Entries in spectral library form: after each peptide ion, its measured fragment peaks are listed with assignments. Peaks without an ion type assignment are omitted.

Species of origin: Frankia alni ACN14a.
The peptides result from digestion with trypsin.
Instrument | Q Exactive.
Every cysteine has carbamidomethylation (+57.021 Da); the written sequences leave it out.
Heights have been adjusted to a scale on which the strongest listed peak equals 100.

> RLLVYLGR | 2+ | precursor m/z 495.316
<pre>
moz=833.527; ab=10.2; id=y7
moz=758.492; ab=6.3; id=b6
moz=720.440; ab=7.5; id=y6
moz=645.411; ab=8.8; id=b5
moz=486.804; ab=41.9; id=p-17^2
moz=232.141; ab=55.0; id=y2
moz=215.113; ab=9.1; id=y2-17
moz=175.119; ab=56.7; id=y1
moz=158.093; ab=15.5; id=y1-17
moz=157.109; ab=10.9; id=y1-18
moz=136.076; ab=55.9; id=Y immonium
moz=112.087; ab=14.3; id=R-17 immonium
moz=86.097; ab=100.0; id=L/I immonium
moz=72.082; ab=61.6; id=V immonium
</pre>
Match confidence: 0.99

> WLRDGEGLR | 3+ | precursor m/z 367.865
<pre>
moz=646.318; ab=10.6; id=y6
moz=628.302; ab=3.8; id=y6-18
moz=531.289; ab=32.1; id=y5
moz=458.256; ab=68.0; id=y8^2
moz=401.712; ab=8.3; id=y7^2
moz=385.219; ab=17.4; id=internal LRD
moz=362.187; ab=3.7; id=p-17^3
moz=345.226; ab=27.0; id=y3
moz=288.204; ab=17.7; id=y2
moz=277.641; ab=19.3; id=b4-17^2
moz=270.192; ab=7.9; id=y2-18
moz=175.119; ab=63.5; id=y1
moz=159.092; ab=53.4; id=W immonium
moz=158.093; ab=12.6; id=y1-17
moz=112.088; ab=9.4; id=R-17 immonium
moz=102.055; ab=6.8; id=E immonium
moz=86.097; ab=100.0; id=L/I immonium
moz=84.045; ab=8.3; id=E-18 immonium
</pre>
Match confidence: 0.99